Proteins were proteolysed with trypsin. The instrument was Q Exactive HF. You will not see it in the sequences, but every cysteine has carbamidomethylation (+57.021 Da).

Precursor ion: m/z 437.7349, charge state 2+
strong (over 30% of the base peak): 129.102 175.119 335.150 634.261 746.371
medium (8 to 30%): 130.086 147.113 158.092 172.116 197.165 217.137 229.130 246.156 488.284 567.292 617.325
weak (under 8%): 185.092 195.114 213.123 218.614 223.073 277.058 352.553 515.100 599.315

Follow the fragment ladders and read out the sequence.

The precursor appears at m/z 437.7349 with charge 2+; its neutral mass is 873.455 Da.

y series | from C-terminus | start H2O + H+ (19.018):
y1 175.119: +156.101 = R
y2 246.156: +71.037 = A
y4 488.284: +242.128 = tentatively E + L/I, or K + N, order unknown
y5 617.325: +129.041 = E
y6 746.371: +129.046 = E
Mass difference, last y ion to MH+: 128.09 = K

Result: KEE<242.128>AR, incomplete where a mass is shown.

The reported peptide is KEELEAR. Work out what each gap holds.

The gap of 242.128 is LE, calculated 242.127.
Whole peptide: calculated 873.456 Da, measured 873.455.

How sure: high
Assignments: y1-NH3 at 158.092; y1 at 175.119; y2-NH3 at 229.130; y2 at 246.156; y4 at 488.284; y5-H2O at 599.315; y5 at 617.325; y6 at 746.371